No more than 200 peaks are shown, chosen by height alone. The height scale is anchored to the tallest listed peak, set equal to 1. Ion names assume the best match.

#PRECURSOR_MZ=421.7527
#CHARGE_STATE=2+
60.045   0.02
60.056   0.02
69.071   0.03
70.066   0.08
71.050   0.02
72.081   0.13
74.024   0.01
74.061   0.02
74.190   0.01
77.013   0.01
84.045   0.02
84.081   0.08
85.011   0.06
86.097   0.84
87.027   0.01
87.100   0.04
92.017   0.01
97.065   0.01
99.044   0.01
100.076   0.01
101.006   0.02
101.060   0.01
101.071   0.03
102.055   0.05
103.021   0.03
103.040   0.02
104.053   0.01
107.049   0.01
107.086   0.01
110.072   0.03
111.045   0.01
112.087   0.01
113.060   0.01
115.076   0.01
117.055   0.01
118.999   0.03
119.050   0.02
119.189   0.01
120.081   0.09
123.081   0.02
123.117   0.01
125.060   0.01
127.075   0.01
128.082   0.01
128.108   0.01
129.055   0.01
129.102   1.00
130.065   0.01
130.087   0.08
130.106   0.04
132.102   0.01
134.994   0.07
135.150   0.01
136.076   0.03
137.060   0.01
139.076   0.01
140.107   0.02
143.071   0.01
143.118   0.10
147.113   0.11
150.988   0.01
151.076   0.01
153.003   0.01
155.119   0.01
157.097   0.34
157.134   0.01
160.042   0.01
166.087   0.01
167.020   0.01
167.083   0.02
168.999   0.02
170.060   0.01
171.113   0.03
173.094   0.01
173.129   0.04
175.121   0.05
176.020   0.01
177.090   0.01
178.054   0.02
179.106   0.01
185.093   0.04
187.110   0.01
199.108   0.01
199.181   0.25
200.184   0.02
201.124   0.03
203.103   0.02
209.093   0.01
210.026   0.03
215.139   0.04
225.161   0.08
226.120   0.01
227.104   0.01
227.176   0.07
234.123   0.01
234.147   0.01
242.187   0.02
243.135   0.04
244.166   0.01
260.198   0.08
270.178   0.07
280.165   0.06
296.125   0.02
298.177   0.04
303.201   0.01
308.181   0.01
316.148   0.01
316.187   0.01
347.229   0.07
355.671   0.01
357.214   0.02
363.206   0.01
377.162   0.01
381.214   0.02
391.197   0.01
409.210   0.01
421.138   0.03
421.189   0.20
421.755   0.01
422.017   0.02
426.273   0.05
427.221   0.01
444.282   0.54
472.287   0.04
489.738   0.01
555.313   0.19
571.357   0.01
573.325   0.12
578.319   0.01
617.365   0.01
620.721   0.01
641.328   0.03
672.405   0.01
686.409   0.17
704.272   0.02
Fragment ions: y1 at 147.11 | y2 at 244.17 | y5 at 573.33 | y6 at 686.41 | b2 at 157.10 | b3 at 270.18 | b4 at 357.21 | y1-NH3 at 130.09 | y5-H2O at 555.31 | a2 at 129.10 | a3 at 242.19 | parent 2+ at 421.76 | int GL-CO at 143.12 | int GL at 171.11 | int LS-CO at 173.13 | int LS at 201.12 | int EL-CO at 215.14 | int EL at 243.14 | int SELP at 427.22 | Imm-S at 60.05 | Imm-P at 70.07 | Imm-V at 72.08 | Imm-E-H2O at 84.05 | Imm-K-NH3 at 84.08 | Imm-L/I at 86.10 | Imm-E at 102.06 | Imm-L/I 13C at 87.10 | a2 13C at 130.11
Suggested sequence: VGLSELPK (prob. 0.90)
Modified residues: none; Precursor mass error: -0.1 ppm; Share of listed intensity explained: 56%; Bond coverage: 5 of 7; Source protein: Alcohol dehydrogenase 3, mitochondrial (ADH3, P07246); Position in protein: 348-355; Protein's organism: Saccharomyces cerevisiae; Observed mass: 841.491 Da; Specificity: one end was not made by the enzyme; Stretches of unproven order: V1-G2, E5-L6

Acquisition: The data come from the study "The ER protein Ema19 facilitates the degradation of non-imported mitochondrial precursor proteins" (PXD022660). Species listed for the study: Chlamydomonas reinhardtii and Saccharomyces cerevisiae. Conditions of this sample: material: cell lysate; medium: full medium with 2% glucose; extract: GFP-Trap co-immunoprecipitation, on-bead tryptic digest. The protease used was trypsin. MS instrument: Q Exactive HF. The peak lists were processed by MaxQuant, which moves fragments of known charge to their 1+ m/z.